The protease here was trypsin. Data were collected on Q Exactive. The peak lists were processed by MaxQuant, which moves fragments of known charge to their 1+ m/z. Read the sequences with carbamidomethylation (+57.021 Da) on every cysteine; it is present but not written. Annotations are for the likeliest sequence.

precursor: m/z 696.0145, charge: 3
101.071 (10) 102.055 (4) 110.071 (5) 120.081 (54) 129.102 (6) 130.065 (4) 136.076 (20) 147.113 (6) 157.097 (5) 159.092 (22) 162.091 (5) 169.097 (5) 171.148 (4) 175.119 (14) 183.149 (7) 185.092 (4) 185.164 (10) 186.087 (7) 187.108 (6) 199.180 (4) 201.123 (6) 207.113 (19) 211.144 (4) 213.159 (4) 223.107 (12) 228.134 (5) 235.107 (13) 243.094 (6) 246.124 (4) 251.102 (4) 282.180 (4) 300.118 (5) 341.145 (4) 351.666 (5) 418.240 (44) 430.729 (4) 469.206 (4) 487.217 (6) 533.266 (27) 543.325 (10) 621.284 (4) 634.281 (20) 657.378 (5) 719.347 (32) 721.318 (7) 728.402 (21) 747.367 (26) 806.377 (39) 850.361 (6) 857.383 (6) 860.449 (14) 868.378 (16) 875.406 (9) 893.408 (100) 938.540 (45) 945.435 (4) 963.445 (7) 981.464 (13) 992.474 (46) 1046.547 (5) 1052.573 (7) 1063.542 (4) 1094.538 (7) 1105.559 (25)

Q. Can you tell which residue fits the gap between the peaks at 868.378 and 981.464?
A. That is a gap of 113.086, so it matches leucine or isoleucine (L/I) (residue mass 113.084).

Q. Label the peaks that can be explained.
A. Imm-Q (101.071); Imm-F (120.081); internal SP-CO (157.097); Imm-W (159.092); internal VS-H2O (169.097); y1 (175.119); internal SP (185.092); internal LV-CO (185.164); internal VS (187.108); a2 (207.113); internal LV (213.159); b2 (235.107); y6-NH3++ (351.666); y4 (418.240); y5 (533.266); internal PSSSQF (634.281); y6 (719.347); b7 (721.318); y7 (806.377); b8 (868.378); y8-H2O (875.406); y8 (893.408); b9-H2O (963.445); b9 (981.464); y9 (992.474); y10 (1105.559)

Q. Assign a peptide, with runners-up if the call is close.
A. {"FSPSSSQFLLVSSWDGSVR": 0.99}

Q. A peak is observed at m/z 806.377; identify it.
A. m/z: 806.377 | Ion: y7 | Description: the last 7 residues (SWDGSVR), charge 1+

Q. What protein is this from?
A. Mitotic checkpoint protein BUB3 (bub3, U3JAH9), residues 34 to 52.

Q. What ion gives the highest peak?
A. The identity of the m/z 893.408 peak is y8: the last 8 residues (SSWDGSVR), charge 1+.

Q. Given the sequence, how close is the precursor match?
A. Calculation gives m/z 696.0128, hence an error of +2.4 ppm.